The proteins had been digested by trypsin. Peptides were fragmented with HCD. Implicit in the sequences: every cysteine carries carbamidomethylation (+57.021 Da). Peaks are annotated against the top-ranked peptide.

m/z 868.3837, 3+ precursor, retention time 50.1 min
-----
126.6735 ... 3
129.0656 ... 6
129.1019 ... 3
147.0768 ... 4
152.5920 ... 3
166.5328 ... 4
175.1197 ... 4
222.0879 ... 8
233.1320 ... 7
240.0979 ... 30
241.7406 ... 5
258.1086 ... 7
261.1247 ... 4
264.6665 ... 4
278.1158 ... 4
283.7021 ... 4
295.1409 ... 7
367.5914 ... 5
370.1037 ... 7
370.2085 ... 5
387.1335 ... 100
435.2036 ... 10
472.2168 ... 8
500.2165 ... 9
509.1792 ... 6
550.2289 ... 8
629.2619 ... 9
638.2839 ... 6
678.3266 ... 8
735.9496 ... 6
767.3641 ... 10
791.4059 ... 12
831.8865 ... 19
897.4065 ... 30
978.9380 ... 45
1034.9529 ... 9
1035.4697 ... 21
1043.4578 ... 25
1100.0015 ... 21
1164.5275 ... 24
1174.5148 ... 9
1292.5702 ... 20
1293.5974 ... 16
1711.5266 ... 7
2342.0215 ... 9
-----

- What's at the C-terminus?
  Arginine (R).

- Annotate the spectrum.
  175.1197: y1 +R, 435.2036: y3 +ME, 550.2289: y4 +D, 678.3266: y5 +K, 791.4059: y6 +L, 1035.4697: y8 +ED, 1164.5275: y9 +E, 1292.5702: y10 +Q, 767.3641: y12++ +QL, 831.8865: y13++ +E, 897.4065: y14++ +M, 978.9380: y15++ +Y, 1043.4578: y16++ +E, 1100.0015: y17++ +L, 258.1086: b2 +EQ, 638.2839: y10-NH3++, 1034.9529: y16-NH3++, 240.0979: b2-H2O, 387.1335: b3-H2O, 500.2165: b4-H2O, 629.2619: b5-H2O, 233.1320: internal-M[Oxidation]L-CO, 261.1247: internal-M[Oxidation]L, 370.2085: internal-QLQ

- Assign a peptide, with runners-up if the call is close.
  EQM[Oxidation]LEYMEQLQEEDLKDMER - very high, 99%

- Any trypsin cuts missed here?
  1 missed: after K16.

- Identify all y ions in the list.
  y1, y3, y4, y5, y6, y8, y9, y10, y12, y13, y14, y15, y16 and y17.

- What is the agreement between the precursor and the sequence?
  m/z calculated: 868.3818. Resulting error: +2.1 ppm.